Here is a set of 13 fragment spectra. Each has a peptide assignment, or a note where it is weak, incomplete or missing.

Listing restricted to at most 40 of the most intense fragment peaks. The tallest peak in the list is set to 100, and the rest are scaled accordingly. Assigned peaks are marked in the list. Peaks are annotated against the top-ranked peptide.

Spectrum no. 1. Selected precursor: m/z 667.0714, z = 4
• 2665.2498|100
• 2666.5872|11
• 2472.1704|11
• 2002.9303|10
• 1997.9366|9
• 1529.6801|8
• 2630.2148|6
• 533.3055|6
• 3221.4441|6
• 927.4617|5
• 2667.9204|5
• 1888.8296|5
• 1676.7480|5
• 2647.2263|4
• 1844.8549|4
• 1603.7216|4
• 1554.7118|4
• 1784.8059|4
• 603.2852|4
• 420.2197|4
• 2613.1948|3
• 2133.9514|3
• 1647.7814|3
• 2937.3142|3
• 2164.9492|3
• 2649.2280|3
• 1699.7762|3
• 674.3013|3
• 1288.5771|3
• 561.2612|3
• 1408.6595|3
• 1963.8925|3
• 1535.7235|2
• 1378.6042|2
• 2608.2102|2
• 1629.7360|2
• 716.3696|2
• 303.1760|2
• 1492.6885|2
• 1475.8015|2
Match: no peptide assigned

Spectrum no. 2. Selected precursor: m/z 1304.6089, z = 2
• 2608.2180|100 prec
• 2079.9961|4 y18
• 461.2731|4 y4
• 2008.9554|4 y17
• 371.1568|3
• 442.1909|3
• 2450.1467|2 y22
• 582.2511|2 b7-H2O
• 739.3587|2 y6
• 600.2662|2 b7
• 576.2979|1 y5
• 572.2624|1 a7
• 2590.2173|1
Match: SAPSADAPMFVMGVNHEKYDNSLK, 90%
Modified residues: none
Molecular formula: C113H174N30O37S2
Error: -2.5 ppm
Residues whose order the peaks leave open: S1-A2, P3-D6, P8-K18, N21-K24

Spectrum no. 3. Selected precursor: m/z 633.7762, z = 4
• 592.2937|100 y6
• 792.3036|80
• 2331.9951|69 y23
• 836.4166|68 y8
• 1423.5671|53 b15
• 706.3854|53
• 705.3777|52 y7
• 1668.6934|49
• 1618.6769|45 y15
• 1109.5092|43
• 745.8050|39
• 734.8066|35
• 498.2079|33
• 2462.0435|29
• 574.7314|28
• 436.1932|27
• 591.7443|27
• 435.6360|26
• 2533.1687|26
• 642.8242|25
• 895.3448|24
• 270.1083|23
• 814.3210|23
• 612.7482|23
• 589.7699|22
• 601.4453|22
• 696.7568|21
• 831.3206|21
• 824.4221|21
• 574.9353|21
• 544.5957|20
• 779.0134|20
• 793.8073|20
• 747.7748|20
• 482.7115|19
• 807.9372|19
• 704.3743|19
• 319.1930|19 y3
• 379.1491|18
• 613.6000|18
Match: AEGSDVANAVLDGADC(+57.02)IMLSGETAK with a calcium ion in place of two protons (+37.947 Da); the site is not settled, 40%

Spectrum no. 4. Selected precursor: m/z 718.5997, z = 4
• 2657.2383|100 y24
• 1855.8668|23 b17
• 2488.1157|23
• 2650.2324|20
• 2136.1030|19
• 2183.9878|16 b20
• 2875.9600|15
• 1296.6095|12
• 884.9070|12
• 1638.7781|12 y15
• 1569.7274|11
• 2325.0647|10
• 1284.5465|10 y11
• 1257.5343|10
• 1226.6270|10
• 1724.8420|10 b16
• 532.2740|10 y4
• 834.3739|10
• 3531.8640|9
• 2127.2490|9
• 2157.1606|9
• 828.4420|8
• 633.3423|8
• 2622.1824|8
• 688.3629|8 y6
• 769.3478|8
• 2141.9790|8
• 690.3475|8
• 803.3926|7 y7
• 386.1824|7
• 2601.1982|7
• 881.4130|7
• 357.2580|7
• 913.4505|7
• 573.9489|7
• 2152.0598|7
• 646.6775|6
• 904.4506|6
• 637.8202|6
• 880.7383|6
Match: TLGLYGKDQQEAALVDMVNDGVEDLR + a sodium ion in place of a proton (+21.982 Da) (site open), 40%

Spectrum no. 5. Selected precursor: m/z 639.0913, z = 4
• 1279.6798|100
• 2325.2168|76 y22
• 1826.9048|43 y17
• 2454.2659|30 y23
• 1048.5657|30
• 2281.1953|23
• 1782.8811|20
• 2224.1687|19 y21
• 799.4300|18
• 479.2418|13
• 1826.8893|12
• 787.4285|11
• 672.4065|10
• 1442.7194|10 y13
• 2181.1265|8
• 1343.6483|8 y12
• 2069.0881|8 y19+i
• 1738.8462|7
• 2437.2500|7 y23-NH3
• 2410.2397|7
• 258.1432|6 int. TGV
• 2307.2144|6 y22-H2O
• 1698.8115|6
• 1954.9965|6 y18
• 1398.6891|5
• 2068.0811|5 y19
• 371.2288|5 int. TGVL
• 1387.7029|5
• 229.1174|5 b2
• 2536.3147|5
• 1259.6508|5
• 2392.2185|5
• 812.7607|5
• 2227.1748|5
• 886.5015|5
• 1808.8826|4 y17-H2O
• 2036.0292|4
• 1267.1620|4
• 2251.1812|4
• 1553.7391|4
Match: VETGVLKPGMVVTFAPVNVTTEVK + a calcium ion in place of two protons (+37.947 Da) (site open), 40%

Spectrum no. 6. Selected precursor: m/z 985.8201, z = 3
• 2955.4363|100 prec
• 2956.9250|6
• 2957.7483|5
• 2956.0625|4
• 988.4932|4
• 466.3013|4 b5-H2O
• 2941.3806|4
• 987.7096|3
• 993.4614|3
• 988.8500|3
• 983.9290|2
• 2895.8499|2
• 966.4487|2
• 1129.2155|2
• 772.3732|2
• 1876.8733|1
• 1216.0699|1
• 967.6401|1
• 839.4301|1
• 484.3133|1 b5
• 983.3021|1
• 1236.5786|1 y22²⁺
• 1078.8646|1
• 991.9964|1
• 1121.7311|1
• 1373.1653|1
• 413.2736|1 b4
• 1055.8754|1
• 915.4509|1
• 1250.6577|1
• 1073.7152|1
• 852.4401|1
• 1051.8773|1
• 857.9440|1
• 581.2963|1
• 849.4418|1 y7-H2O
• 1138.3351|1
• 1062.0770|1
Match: VIISAPSADAPMFVMGVNHEKYDNSLK and a sodium ion in place of a proton (+21.982 Da), position not fixed by the fragments, 40%

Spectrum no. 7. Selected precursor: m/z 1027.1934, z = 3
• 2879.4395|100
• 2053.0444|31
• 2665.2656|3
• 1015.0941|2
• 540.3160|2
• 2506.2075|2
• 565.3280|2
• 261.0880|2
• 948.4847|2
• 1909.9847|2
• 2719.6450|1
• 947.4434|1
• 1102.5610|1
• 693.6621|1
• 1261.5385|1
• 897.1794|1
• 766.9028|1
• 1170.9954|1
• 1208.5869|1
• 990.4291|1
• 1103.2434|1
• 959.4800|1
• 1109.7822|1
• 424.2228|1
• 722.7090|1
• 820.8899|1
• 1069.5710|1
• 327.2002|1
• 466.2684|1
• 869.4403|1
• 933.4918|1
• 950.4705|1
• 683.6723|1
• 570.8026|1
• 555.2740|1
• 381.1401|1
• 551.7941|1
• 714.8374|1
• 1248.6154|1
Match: not identified

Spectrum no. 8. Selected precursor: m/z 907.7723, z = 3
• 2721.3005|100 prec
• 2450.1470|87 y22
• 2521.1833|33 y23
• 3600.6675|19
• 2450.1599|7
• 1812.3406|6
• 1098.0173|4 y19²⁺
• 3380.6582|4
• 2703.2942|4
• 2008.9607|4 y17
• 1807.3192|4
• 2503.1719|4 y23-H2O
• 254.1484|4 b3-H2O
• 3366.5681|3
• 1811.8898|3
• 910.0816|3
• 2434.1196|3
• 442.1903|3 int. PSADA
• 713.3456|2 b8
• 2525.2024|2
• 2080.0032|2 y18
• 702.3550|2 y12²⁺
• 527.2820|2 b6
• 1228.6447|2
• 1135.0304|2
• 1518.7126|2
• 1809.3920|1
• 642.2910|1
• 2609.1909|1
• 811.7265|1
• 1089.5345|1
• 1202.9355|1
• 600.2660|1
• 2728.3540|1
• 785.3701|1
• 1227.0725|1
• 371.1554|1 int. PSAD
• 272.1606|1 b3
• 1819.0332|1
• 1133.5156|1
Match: ISAPSADAPMFVMGVNHEKYDNSLK, 90%
Modified residues: none
Molecular formula: C119H185N31O38S2
Error: +0.5 ppm
Residues whose order the peaks leave open: I1-S2, P4-A6, P9-M13, G14-K25

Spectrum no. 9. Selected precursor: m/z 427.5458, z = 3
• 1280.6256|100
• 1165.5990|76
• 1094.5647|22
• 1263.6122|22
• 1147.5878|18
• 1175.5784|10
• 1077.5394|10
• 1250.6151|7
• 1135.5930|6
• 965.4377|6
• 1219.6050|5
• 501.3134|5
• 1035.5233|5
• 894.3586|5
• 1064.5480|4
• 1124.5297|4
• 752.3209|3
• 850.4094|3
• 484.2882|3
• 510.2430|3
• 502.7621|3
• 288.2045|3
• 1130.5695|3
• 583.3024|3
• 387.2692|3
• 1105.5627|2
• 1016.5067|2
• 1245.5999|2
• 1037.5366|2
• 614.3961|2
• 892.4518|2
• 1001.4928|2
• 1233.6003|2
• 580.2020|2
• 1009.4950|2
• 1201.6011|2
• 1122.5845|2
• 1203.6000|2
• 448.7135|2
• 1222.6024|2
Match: unassigned

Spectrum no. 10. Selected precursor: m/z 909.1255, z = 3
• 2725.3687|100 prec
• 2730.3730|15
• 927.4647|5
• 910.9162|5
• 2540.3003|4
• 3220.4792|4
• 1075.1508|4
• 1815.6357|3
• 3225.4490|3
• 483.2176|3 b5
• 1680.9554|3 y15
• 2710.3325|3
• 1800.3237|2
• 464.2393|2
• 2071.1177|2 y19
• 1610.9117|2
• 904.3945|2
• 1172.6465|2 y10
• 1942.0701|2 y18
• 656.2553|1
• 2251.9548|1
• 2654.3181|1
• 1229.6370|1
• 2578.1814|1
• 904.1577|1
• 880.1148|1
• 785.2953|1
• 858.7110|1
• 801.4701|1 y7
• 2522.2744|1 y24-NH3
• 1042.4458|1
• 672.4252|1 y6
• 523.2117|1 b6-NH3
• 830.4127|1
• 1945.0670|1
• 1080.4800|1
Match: DAT(-18.01)NVGDEGGFAPNILENKEGLELLK, 20%; else D(-18.01)ATNVGDEGGFAPNILENKEGLELLK, 10%

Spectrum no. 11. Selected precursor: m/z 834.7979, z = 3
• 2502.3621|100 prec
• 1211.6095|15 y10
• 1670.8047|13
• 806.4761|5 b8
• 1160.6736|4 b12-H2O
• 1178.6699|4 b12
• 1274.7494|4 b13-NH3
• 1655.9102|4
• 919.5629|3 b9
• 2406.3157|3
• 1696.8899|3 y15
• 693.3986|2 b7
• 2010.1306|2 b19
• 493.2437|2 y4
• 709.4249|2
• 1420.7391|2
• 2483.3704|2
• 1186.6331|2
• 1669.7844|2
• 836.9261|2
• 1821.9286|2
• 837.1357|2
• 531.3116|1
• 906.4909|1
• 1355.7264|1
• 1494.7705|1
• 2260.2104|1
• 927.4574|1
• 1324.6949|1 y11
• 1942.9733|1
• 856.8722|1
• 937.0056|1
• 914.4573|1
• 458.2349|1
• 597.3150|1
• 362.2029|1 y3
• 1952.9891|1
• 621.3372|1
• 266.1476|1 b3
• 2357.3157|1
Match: PPATQVVLISATLPHEILEMTNK, 90%
Modified residues: none
Molecular formula: C112H188N28O34S
Error: +6.2 ppm
Residues whose order the peaks leave open: P1-A3, T4-V7, S10-T12, P14-E19, T21-K23

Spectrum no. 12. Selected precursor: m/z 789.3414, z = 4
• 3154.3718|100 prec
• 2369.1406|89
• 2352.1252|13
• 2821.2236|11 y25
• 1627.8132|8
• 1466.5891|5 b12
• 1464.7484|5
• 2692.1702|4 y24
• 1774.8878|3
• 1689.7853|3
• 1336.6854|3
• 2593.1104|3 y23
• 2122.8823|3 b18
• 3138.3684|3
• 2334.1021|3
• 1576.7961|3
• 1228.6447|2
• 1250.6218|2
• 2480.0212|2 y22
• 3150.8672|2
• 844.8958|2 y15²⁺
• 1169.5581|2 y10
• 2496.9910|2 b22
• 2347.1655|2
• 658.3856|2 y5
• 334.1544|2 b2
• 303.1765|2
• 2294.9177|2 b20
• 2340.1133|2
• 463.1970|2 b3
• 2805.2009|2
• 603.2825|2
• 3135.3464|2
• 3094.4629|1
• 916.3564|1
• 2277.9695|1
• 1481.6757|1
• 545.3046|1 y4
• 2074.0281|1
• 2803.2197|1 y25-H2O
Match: FWEVISDEHGIDPTGTYHGDSDLQLER with a calcium ion in place of two protons (+37.947 Da); the site is not settled, 40%

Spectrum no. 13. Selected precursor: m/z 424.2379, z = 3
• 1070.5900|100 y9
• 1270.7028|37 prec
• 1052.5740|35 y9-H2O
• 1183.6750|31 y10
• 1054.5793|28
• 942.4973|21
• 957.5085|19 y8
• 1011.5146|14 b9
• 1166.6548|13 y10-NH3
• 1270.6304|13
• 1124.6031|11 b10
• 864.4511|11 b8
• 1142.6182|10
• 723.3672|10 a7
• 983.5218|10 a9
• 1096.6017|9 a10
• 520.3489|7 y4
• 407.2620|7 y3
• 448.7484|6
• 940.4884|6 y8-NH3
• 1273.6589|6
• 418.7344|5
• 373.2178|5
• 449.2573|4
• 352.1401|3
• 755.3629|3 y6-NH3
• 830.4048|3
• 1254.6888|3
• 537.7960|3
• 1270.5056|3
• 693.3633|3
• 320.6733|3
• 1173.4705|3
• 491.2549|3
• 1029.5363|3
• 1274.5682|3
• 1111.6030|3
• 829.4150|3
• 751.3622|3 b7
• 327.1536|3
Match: SLLGKDVLFLK with a calcium ion in place of two protons (+37.947 Da); the site is not settled, 90%

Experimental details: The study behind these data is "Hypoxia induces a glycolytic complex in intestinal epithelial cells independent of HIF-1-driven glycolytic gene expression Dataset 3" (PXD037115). The specimen is from Homo sapiens. Caco-2 lysates (1 mg protein) co-immunoprecipitated with Protein A agarose, on-bead digestion, C18 stagetip desalting; Evosep One, 8 cm C18 column, 33 samples/day gradient; Bruker timsTOF Pro, positive mode, PASEF. The digesting enzyme was trypsin. Fragments with a clear isotope pattern were recalculated as singly charged ions.